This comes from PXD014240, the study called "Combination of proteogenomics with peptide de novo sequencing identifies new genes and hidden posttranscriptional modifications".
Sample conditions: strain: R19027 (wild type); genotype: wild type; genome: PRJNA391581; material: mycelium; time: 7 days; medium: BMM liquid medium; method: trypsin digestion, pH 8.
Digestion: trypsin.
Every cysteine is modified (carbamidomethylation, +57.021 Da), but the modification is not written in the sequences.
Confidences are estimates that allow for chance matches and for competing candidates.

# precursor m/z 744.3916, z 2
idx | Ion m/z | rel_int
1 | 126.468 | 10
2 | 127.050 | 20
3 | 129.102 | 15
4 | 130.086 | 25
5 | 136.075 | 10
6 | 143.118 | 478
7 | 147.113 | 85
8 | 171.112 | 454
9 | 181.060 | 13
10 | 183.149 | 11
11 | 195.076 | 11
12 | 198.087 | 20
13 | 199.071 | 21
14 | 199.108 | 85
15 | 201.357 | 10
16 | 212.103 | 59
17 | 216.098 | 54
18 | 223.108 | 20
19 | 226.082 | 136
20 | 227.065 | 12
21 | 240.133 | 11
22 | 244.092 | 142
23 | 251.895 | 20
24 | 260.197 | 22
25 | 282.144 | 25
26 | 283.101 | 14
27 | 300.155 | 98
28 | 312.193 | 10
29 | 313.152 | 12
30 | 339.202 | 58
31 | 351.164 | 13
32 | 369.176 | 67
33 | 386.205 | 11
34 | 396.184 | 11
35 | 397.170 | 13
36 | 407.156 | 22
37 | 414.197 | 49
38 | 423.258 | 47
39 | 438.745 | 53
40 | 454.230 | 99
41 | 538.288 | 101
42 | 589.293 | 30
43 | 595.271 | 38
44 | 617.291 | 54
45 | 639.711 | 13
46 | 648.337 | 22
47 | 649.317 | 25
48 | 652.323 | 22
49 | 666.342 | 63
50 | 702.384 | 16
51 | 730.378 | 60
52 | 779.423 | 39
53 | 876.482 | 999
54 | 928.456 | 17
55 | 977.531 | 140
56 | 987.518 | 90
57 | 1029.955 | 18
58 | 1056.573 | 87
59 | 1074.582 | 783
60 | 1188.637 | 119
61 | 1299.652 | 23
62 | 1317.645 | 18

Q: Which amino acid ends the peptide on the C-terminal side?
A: K, that is, lysine.

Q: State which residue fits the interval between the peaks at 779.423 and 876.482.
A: Spacing 97.059 -> proline (P), residue mass 97.053.

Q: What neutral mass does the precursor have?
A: 1486.769 Da, found by subtracting 1.00728 from the m/z and multiplying the difference by 2.

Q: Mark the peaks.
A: 147.11 is y1, 260.20 is y2, 423.26 is y3, 538.29 is y4, 666.34 is y5, 779.42 is y6, 876.48 is y7, 438.75 is y7^2, 977.53 is y8, 1074.58 is y9, 1188.64 is y10, 171.11 is b2, 300.16 is b3, 414.20 is b4, 129.10 is y1-H2O, 130.09 is y1-NH3, 648.34 is y5-H2O, 649.32 is y5-NH3, 1056.57 is y9-H2O, 1299.65 is y11-H2O, 282.14 is b3-H2O, 396.18 is b4-H2O, 397.17 is b4-NH3, 595.27 is b6-NH3, 143.12 is a2, 386.21 is a4, 199.11 is int PT, 212.10 is int NP, 216.10 is int EN-CO, 226.08 is int EN-H2O, 244.09 is int EN, 312.19 is int TPL, 313.15 is int NPT, 339.20 is int PLQ, 407.16 is int QDY, 454.23 is int IENP, 617.29 is int PLQDY, 730.38 is int PLQDYL, 136.08 is Y immonium

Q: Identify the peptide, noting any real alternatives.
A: GIENPTPLQDYLK (0.99)

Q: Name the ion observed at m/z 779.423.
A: m/z 779.423 corresponds to y6, i.e. the last 6 residues (LQDYLK), charge 1+.

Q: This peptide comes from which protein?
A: Fumarylacetoacetase (SMACR_03257, A0A8S9A425), residues 289 to 301.

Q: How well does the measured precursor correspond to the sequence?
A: The m/z should be 744.3907 in theory, so the error is +1.3 ppm.

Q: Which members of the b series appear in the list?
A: b2, b3 and b4.